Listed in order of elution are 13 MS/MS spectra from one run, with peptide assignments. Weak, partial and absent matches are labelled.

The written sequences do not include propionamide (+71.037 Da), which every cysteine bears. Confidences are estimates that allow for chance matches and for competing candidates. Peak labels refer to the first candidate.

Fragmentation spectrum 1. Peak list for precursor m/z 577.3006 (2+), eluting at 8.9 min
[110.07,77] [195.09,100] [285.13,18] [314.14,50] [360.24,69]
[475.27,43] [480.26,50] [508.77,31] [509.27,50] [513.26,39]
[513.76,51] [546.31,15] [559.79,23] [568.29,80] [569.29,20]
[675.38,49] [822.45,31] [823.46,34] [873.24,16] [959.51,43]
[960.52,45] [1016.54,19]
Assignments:
110.07 immonium H
195.09 b2
285.13 int. HF
314.14 b3-H2O
360.24 y3
475.27 y4
480.26 y8++
508.77 y9++
568.29 parent-H2O++
675.38 y6
822.45 y7
959.51 y8
1016.54 y9
Top hit: HGHFTVN(deam)GRK [very high, 98%]
Formula: C50H76N18O14; Precursor mass error: +6.8 ppm

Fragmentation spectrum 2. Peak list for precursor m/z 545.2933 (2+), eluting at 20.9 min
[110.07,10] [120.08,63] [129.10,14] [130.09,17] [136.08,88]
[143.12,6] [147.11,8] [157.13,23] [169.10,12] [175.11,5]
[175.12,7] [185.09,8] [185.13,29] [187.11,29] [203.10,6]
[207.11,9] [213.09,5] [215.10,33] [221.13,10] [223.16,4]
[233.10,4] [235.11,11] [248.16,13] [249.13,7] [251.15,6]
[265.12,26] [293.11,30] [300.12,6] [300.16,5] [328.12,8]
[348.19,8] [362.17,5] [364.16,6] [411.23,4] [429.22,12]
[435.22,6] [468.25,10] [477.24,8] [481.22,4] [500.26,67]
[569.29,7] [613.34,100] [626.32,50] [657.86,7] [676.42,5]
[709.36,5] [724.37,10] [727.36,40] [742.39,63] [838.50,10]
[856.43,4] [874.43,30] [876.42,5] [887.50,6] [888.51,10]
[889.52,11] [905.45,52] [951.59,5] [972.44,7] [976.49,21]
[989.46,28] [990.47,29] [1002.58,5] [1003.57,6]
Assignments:
110.07 immonium H
136.08 immonium Y
157.13 a2
175.12 y1
185.13 b2
207.11 int. AY-CO
235.11 int. AY
265.12 int. YE-CO
293.11 int. YE
348.19 b3
429.22 y3
477.24 b4
500.26 y4
613.34 y5
724.37 y6-H2O
742.39 y6
905.45 y7
976.49 y8
Top hit: LAYEIAH(ox)TR [moderate, 75%]

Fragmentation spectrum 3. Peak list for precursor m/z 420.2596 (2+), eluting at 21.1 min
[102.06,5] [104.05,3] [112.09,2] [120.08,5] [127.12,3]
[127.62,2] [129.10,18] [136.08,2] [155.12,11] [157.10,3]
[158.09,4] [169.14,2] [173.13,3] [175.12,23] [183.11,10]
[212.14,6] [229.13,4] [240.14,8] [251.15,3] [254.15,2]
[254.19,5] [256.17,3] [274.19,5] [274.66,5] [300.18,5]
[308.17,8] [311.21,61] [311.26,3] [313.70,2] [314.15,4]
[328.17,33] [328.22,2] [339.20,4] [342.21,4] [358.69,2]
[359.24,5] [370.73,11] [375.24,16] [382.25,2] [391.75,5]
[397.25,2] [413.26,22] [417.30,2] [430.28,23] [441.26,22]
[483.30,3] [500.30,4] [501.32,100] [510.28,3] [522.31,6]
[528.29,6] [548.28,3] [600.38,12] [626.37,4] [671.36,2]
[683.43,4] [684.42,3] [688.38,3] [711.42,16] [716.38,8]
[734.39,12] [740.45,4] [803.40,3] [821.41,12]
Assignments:
112.09 immonium R-NH3
129.10 a2
157.10 b2
158.09 y1-NH3
175.12 y1
212.14 a3
229.13 y2-NH3
240.14 b3
254.15 int. T(-h2o)VA
311.21 a4
339.20 b4
342.21 y7++
359.24 y3
391.75 y8++
430.28 y4
501.32 y5
600.38 y6
683.43 y7
Top hit: GVT(-h2o)VAALAR [high, 90%]
Formula: C37H66N12O10; Precursor mass error: +2.6 ppm; Protein match: 2-isopropylmalate synthase (leuA, A0A1M6E579); Residues: 67-75

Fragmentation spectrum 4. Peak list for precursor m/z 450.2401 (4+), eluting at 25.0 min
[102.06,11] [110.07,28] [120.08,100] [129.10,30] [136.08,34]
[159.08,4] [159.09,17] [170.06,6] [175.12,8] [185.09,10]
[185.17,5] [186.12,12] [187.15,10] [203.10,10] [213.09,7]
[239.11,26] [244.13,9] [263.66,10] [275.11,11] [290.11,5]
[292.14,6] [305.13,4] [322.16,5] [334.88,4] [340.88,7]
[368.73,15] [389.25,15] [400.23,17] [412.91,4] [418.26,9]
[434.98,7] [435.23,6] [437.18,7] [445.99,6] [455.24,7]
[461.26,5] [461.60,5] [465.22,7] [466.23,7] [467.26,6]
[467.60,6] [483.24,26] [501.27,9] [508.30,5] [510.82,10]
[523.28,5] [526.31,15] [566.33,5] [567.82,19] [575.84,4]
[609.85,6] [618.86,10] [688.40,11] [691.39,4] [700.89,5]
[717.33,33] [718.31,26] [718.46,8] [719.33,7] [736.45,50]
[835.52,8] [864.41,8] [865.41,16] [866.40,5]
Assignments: no ion series assigned
Top hit: no reliable match

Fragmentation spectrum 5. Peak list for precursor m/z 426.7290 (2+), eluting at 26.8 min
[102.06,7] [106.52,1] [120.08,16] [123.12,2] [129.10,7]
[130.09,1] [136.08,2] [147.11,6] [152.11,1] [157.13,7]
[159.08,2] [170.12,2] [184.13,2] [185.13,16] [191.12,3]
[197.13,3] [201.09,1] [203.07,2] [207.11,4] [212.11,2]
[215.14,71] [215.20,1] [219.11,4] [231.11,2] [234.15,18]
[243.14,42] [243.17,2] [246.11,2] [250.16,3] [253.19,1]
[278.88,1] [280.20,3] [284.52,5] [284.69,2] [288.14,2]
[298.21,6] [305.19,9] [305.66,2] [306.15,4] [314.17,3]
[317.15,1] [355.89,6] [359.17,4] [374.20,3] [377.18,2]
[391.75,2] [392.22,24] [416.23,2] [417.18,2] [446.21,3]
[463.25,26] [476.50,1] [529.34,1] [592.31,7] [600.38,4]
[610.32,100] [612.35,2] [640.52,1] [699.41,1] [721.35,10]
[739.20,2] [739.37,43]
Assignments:
102.06 immonium E
120.08 immonium F
129.10 y1-H2O
130.09 y1-NH3
147.11 y1
159.08 int. AS
191.12 int. FA-CO
215.14 a2
219.11 int. FA
234.15 y2
243.14 b2
246.11 int. SAS
288.14 int. FAS-H2O
305.19 y3
305.66 y6++
306.15 int. FAS
317.15 int. ASAS
374.20 y4-H2O
377.18 int. FASA
392.22 y4
463.25 y5
592.31 y6-H2O
610.32 y6
721.35 y7-H2O
739.37 y7
Top hit: LEFASASK [very high, 99%]
Formula: C38H61N9O13; Precursor mass error: +5.3 ppm; Protein match: Dissimilatory sulfite reductase D (DsrD) (SAMN02745219_00874, A0A1M6DA61); Residues: 9-16; Peptide ends: one end was not made by the enzyme

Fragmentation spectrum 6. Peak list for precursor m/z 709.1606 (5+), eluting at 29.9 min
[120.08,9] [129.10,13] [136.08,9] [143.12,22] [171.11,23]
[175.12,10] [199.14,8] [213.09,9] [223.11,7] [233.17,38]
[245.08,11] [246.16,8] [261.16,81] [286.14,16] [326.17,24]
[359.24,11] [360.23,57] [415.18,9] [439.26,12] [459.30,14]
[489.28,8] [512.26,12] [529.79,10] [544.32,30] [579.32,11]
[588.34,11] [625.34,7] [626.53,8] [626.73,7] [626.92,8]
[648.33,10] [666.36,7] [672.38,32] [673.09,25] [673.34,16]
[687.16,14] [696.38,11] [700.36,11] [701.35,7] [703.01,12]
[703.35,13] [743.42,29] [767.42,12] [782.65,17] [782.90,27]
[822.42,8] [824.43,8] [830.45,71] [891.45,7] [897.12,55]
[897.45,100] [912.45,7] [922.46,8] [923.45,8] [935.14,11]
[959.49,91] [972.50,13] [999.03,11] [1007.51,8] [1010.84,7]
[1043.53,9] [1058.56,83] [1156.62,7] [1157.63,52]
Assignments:
136.08 immonium Y
143.12 a2
171.11 b2
175.12 y1
286.14 b3
415.18 b4
512.26 y4
625.34 y5
696.38 y6
767.42 y7
897.12 y24+++
897.45 y24+++ isotope
972.50 y26+++
1007.51 y18++
1010.84 b28+++
Top hit: VAN(deam)EPDLLPEASYKEQVKAQEDGYVAAIHAER [high, 90%]
Formula: C155H241N41O54; Precursor mass error: +8.3 ppm; Protein match: Pyrimidine-nucleoside phosphorylase (SAMN02745219_02242, A0A1M6I886); Residues: 322-353

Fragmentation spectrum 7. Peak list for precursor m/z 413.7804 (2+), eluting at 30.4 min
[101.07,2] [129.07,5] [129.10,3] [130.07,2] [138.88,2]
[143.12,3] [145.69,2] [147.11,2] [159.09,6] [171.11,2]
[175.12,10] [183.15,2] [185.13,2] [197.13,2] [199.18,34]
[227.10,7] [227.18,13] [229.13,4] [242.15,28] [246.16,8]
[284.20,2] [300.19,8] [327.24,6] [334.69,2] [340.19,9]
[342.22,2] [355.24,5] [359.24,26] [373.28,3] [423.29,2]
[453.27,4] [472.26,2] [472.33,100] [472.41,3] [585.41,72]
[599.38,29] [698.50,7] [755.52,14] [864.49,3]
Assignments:
101.07 a2
129.07 b2
143.12 int. GL-CO
171.11 int. GL
175.12 y1
185.13 int. LA
199.18 int. LI-CO
227.18 int. LI
229.13 y2-NH3
242.15 b3
246.16 y2
284.20 int. GLI
327.24 a4
342.22 y3-NH3
355.24 b4
359.24 y3
472.33 y4
585.41 y5
698.50 y6
755.52 y7
Top hit: AGLILLAR [very high, 99%]
Formula: C38H71N11O9; Precursor mass error: +3.2 ppm; Peptide ends: one end was not made by the enzyme

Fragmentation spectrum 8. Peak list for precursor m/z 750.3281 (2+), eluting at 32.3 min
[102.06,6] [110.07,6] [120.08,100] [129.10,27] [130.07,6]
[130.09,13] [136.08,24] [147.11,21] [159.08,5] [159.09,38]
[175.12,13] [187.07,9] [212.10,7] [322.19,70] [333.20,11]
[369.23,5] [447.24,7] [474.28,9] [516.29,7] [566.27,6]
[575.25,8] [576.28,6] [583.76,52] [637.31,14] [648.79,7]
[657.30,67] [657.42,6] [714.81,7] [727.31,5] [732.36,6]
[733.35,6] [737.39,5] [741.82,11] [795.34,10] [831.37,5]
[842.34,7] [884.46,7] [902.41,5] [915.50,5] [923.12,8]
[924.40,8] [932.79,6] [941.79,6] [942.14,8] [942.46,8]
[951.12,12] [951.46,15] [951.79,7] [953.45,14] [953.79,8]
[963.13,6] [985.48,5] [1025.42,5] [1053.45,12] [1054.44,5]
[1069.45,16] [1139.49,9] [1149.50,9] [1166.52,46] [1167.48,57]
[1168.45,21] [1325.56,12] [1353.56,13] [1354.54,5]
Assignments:
102.06 immonium E
120.08 immonium F
129.10 y1-H2O
130.09 y1-NH3
147.11 y1
159.08 a2
159.09 immonium W
187.07 b2
212.10 int. PN
333.20 y2
447.24 y3
575.25 y9-NH3++
576.28 y4
583.76 y9++
648.79 y10-NH3++
657.30 y10++
714.81 y11++
727.31 y5
741.82 parent-NH3++
842.34 y6
1069.45 y8
1149.50 y9-NH3
1166.52 y9
1167.48 b10
1353.56 b11
Top hit: ADFPNLDEENWK with a sodium ion in place of a proton (+21.982 Da); the site is not settled [high, 90%]
Protein match: Adenylylsulfate reductase subunit A (SAMN02745219_03058, A0A1M6L506); Residues: 590-601

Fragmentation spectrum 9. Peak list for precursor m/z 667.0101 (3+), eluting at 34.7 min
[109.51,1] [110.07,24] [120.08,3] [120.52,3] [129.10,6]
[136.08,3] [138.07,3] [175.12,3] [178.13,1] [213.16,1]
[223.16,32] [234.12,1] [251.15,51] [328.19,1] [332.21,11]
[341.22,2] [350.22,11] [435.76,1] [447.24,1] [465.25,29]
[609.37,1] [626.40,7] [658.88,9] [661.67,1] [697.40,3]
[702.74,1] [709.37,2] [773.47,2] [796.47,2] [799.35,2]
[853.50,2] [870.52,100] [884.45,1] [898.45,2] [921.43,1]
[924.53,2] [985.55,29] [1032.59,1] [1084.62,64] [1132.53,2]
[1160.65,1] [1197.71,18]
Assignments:
136.08 immonium Y
697.40 b6
796.47 b7
799.35 y8
898.45 b17++
924.53 b9
1132.53 y11
Top hit: RLQELGVAGYLEQMGGAKG + a sodium ion in place of a proton (+21.982 Da) (site open) [low, 40%]

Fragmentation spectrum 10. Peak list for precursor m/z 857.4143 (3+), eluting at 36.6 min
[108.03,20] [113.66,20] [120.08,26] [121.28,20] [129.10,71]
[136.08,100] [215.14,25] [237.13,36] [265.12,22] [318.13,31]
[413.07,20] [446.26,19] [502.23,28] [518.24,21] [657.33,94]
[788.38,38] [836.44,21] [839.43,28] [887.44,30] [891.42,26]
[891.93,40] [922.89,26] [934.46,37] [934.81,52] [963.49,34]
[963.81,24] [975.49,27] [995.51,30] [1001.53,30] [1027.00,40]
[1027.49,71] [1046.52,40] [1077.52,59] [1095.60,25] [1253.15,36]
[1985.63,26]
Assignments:
318.13 b3
518.24 b5
657.33 y6
788.38 y7
887.44 y8
891.42 y16++
1027.00 y19++
1077.52 y20++
Top hit: TTDVTGTITLPEGVEM(ox)VMPGDNVR, carrying a sodium ion in place of a proton (+21.982 Da) at an undetermined site [very low, 35%]

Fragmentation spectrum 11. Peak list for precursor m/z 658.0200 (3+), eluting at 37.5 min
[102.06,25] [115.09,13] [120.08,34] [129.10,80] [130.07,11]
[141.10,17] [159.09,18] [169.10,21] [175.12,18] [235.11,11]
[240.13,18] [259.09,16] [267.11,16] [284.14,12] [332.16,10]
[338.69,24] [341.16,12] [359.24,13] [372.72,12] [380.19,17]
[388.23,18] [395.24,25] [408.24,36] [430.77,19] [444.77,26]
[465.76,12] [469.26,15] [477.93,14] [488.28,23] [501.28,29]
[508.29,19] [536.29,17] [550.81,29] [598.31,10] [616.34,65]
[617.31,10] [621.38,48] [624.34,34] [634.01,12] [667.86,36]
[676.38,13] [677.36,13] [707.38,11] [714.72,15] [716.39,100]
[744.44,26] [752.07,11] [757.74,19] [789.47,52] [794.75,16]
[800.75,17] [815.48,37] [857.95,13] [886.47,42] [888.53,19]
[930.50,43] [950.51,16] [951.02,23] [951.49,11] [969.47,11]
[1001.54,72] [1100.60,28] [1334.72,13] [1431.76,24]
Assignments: no ion series assigned
Top hit: no reliable match

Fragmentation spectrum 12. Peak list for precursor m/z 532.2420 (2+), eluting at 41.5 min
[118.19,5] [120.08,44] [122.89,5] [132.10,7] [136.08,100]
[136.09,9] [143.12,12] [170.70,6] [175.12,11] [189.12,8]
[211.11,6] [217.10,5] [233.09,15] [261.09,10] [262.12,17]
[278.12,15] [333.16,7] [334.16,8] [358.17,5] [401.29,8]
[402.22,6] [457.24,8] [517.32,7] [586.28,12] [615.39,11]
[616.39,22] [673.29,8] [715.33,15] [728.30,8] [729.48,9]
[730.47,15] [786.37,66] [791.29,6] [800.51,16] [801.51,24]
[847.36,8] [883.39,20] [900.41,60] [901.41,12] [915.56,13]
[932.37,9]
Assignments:
120.08 immonium F
132.10 y1
136.08 immonium Y
189.12 y2
261.09 b2-NH3
278.12 b2
586.28 y5
715.33 y6
728.30 b6
786.37 y7
883.39 y8-NH3
900.41 y8
932.37 b8
Top hit: YNAEEVFGI + a sodium ion in place of a proton (+21.982 Da) (site open) [high, 90%]
Protein match: TatD DNase family protein (SAMN02745219_02732, A0A1M6JY04); Residues: 245-253

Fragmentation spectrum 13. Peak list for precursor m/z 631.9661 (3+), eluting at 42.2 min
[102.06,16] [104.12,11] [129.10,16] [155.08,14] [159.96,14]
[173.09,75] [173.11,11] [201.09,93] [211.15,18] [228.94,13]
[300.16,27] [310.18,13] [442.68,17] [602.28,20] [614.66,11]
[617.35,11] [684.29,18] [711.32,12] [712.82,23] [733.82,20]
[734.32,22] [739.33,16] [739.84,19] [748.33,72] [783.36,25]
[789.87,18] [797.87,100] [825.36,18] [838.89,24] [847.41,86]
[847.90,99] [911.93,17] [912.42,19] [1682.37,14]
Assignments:
102.06 immonium E
129.10 y1-H2O
173.09 a2
201.09 b2
300.16 b3
712.82 y12++
739.33 y13-H2O++
739.84 y13-H2O++ isotope
748.33 y13++
797.87 y14++
838.89 y15-NH3++
847.41 y15++
847.90 y15++ isotope
911.93 y16++
Top hit: AEVVAFNDLYQLGSMAK plus a calcium ion in place of two protons (+37.947 Da), site not determined [low, 40%]

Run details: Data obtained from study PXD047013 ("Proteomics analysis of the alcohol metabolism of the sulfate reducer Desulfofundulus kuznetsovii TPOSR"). Material from Desulfofundulus sp. TPOSR was analysed. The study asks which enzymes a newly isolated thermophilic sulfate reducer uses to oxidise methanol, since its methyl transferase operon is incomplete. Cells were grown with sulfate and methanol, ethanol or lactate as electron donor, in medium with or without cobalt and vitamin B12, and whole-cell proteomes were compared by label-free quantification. Recorded for this sample: strain: TPOSR (DSM 110707); genome: GCF_011393055.1; material: cells; treatment: lactate (20 mM) as electron donor; time: mid-exponential phase. The protease used was trypsin. The mass spectrometer used was Orbitrap Exploris 480, with HCD as the fragmentation method.